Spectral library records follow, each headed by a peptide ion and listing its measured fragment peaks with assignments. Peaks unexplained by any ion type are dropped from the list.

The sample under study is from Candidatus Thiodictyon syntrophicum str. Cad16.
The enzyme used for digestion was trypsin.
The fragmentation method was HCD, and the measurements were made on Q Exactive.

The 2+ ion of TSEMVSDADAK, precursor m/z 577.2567
129.102 <0.13> [y1-H2O]
161.092 <0.19> [a2]
189.087 <0.14> [b2]
218.149 <0.46> [y2]
300.119 <0.21> [b3-H2O]
318.129 <0.38> [b3]
606.274 <0.42> [y6]
705.344 <1.00> [y7]
836.378 <0.24> [y8]
965.428 <0.32> [y9]
Match probability: 0.99